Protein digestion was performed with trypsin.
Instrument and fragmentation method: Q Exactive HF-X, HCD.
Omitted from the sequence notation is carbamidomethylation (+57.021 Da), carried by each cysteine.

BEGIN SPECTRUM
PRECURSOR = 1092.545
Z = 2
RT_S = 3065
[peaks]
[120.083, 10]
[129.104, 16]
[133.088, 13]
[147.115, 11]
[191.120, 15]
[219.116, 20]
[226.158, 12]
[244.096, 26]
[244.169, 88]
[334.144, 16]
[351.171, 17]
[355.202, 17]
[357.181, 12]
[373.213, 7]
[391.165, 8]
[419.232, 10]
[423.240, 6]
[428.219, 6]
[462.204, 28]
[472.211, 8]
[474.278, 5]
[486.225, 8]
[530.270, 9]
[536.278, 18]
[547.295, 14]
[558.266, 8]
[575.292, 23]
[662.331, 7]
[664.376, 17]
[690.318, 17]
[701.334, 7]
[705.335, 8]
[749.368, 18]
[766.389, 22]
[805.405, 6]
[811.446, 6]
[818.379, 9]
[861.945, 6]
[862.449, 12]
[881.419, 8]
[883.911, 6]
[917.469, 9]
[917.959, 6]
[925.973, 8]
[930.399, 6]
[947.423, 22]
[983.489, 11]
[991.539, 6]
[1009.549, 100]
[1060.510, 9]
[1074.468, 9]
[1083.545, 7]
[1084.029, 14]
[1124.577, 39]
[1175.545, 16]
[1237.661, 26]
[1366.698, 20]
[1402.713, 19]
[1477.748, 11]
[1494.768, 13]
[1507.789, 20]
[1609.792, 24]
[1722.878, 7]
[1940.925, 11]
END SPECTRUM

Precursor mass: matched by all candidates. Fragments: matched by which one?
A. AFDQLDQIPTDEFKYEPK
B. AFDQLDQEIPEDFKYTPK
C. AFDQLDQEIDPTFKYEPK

C
In terms of matched b and y ions, the counts are 21 for A, 21 for B and 27 for C.

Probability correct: 0.99
Identified fragments: immonium F 120.083 | y1-18 129.104 | y1 147.115 | a2 191.120 | b2 219.116 | y2-18 226.158 | internal DQ 244.096 | y2 244.169 | b3 334.144 | y3-18 355.202 | internal DQL 357.181 | y3 373.213 | internal FDQ 391.165 | b4 462.204 | internal DQLD 472.211 | internal PTFK 474.278 | internal LDQE 486.225 | y4 536.278 | a5 547.295 | b5-17 558.266 | b5 575.292 | y5 664.376 | b6 690.318 | internal PTFKYE 766.389 | y13(2+) 805.405 | y6 811.446 | b7 818.379 | y14(2+) 861.945 | y14(2+) isotope 862.449 | y15-17(2+) 917.469 | y15(2+) 925.973 | b8-17 930.399 | b8 947.423 | y16(2+) 983.489 | y8-18 991.539 | y8 1009.549 | b9 1060.510 | parent-18(2+) 1083.545 | parent-17(2+) 1084.029 | y9 1124.577 | b10 1175.545 | y10 1237.661 | y11 1366.698 | y12-17 1477.748 | y12 1494.768 | y13 1609.792 | y14 1722.878 | b16 1940.925